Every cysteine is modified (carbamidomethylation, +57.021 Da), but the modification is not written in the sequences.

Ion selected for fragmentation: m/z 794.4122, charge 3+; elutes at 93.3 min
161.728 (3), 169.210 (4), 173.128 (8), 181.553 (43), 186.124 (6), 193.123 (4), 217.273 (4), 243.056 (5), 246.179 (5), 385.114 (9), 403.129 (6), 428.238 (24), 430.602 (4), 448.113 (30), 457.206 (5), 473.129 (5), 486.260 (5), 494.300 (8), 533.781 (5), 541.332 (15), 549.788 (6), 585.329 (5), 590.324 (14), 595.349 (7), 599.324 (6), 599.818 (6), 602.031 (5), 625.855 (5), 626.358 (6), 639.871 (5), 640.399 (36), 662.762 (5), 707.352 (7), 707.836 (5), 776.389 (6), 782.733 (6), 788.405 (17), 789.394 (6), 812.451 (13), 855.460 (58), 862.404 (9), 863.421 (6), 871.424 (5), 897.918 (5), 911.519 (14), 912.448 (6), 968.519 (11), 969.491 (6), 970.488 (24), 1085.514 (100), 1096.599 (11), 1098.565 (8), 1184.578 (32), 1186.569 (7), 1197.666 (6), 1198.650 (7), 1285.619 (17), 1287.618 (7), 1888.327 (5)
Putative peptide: GKEILVGDVGQTVDDPYTTFVK
Confidence in the match: very high, 99%
Modified residues: none | Monoisotopic mass: 2380.2162 Da | Explained intensity: 64% | Backbone bonds with an ion: 14 of 21 | From protein: Cofilin-1 (Cfl1, P18760) | Neutral mass: 2380.215 Da | Cleavage: one end was not made by the enzyme
Assigned peaks: b(2) 186.124, y(2) 246.179, y(7)^2 428.238, y(4) 494.300, b(5) 541.332, b(12)-18^2 590.324, y(5) 595.349, b(12)^2 599.324, b(6) 640.399, y(12)^2 707.352, y(14)-18^2 776.389, precursor-18^3 788.405, b(8) 812.451, y(7) 855.460, y(16)-18^2 862.404, y(16)^2 871.424, b(9) 911.519, y(17)-17^2 912.448, y(8) 970.488, y(9) 1085.514, b(11) 1096.599, y(20)^2 1098.565, y(10) 1184.578, b(12) 1197.666, y(11) 1285.619

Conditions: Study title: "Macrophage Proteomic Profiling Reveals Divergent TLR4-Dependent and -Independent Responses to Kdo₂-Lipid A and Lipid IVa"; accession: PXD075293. The sample originates from Mus musculus. The sample: strain: immortalized bone-marrow-derived macrophages (iBMDM); material: cells; genotype: AOAH knockout; treatment: Pam3CSK4 priming then transfected Kdo2-lipid A (double stimulation); time: 6 h priming then 24 h transfection. The digest was prepared with trypsin. Fragmentation by HCD; spectra measured on LTQ Orbitrap Elite.